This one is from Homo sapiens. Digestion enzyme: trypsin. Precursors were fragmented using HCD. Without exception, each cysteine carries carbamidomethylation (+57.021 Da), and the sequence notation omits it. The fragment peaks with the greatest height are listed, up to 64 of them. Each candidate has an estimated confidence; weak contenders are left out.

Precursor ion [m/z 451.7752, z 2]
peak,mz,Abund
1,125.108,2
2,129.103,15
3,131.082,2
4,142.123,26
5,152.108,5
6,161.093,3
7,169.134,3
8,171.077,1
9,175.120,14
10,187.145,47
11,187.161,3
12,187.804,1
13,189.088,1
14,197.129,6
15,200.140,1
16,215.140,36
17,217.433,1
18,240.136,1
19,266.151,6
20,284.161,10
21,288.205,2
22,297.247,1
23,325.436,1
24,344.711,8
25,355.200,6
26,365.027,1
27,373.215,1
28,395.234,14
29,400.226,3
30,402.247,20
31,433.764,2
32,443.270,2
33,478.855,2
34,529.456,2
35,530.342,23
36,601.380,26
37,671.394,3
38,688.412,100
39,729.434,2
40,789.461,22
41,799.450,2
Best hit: ITSAKNIR
Confidence in the match: 0.99
PTMs: none
Elemental formula: C38H71N13O12
Monoisotopic mass: 901.5345 Da
Precursor error: +1.5 ppm
Bond coverage: 7 of 7
Taxon: Homo sapiens
Residues the ladder does not order: none
Peaks accounted for:
- y6, 688.412
- a2, 187.145
- b2, 215.140
- y5, 601.380
- y4, 530.342
- y7, 789.461
- y3, 402.247
- y1, 175.120
- y7^2+, 395.234
- b3-18, 284.161
- y6^2+, 344.711
- b4-18, 355.200
- b2-18, 197.129
- int. TS-28, 161.093
- y2, 288.205
- int. TS-18, 171.077
- int. AK, 200.140
- int. TS, 189.088